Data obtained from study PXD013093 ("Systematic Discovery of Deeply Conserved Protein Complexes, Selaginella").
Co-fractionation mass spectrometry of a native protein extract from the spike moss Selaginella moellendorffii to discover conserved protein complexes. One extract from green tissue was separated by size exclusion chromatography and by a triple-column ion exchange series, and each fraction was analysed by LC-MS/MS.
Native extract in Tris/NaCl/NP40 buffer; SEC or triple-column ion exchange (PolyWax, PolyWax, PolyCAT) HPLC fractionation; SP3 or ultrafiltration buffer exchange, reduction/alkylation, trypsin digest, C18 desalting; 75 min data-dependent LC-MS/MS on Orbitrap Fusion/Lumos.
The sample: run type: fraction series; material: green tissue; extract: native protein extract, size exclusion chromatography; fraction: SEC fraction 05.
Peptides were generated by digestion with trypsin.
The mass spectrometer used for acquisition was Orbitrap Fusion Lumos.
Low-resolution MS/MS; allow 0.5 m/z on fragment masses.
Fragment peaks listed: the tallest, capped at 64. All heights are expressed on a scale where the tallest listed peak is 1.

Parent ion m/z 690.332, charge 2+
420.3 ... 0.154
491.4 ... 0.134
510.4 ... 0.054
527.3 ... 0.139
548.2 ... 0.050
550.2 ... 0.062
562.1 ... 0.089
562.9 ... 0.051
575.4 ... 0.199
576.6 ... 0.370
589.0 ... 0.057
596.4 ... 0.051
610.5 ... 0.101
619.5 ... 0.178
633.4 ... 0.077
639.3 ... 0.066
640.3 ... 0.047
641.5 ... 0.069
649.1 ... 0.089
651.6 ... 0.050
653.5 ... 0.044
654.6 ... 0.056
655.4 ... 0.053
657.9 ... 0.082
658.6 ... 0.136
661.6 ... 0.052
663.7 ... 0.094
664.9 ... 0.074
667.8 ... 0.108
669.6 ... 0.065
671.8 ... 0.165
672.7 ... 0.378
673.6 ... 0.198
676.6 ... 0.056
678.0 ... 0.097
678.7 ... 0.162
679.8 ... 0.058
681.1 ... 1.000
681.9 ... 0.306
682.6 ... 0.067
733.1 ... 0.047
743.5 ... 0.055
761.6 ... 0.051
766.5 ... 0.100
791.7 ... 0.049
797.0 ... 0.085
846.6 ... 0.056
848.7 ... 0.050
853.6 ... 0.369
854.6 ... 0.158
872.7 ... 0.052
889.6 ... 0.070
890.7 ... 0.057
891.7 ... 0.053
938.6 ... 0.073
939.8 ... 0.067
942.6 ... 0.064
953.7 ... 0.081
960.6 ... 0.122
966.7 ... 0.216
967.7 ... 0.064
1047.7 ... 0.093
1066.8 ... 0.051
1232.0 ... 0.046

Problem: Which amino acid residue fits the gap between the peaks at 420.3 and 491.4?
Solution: They sit 71.1 apart, and that matches alanine (A) (residue mass 71.0).

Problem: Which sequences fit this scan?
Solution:
* DIGQLSM[+15.9949]GAASSAR	almost certain

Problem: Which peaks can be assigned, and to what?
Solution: 420.3 is y(4), 491.4 is y(5), 510.4 is b(5)-NH3, 527.3 is b(5), 576.6 is y(12) 2+, 596.4 is b(6)-H2O, 619.5 is y(7), 681.1 is parent-H2O 2+, 743.5 is b(7)-H2O, 761.6 is b(7), 766.5 is y(8), 853.6 is y(9), 854.6 is y(9) 13C, 889.6 is b(9), 942.6 is b(10)-H2O, 960.6 is b(10), 966.7 is y(10), 967.7 is y(10) 13C, 1047.7 is b(11)

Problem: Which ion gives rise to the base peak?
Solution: That's parent-H2O 2+ at m/z 681.1, in other words the whole peptide after loss of water.

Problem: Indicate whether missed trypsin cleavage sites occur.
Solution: Zero missed sites.